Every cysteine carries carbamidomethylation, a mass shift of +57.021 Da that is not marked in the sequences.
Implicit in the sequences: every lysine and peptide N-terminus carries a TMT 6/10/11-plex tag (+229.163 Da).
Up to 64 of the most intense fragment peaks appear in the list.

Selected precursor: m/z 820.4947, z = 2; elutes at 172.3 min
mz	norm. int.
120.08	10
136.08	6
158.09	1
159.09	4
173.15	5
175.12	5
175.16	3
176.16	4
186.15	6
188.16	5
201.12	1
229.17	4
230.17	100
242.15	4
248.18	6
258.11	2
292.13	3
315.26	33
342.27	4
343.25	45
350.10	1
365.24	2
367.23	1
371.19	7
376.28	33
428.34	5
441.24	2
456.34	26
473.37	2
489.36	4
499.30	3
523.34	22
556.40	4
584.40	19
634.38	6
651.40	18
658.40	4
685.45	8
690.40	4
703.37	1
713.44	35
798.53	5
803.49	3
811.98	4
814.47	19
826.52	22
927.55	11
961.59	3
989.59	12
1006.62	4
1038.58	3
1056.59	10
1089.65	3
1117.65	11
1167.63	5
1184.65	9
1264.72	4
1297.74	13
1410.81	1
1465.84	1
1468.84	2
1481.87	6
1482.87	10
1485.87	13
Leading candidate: ILQELYQFK
P(correct): 99%
Elemental formula: C73[13C]8H128N14[15N]2O19 | Intensity explained: 82% | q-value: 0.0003 | Source protein: UPF0489 protein C5orf22 (C5orf22, Q49AR2) | Observed mass: 1638.975 Da
Fragment matches:
intact tag	230.17
b1	343.25
b4	713.44
y1	376.28
a1	315.26
b2	456.34
b5	826.52
y2	523.34
b3	584.40
y4	814.47
y3	651.40
y8	1297.74
b6	989.59
y5	927.55
b7	1117.65
y6	1056.59
imm. F	120.08
y7	1184.65
a4	685.45
int. LQE	371.19
imm. Y	136.08
y3-17	634.38
y7-17	1167.63
a5	798.53
a2	428.34
a3	556.40
precursor-17^2+	811.98
int. LQ	242.15
b8	1264.72
a7	1089.65
y6-18	1038.58
a6	961.59
int. YQ	292.13
int. QE	258.11

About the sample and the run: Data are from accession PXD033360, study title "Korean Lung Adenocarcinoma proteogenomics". Organism of origin: Homo sapiens. Sample conditions: material: lung tissue; clinical group: never-smoker lung adenocarcinoma without EGFR or ALK alteration; extract: tryptic peptides, high-pH reversed-phase fraction, global proteome; fraction: 23. Enzymatic digestion was performed using trypsin. Data were collected with HCD fragmentation on Q Exactive.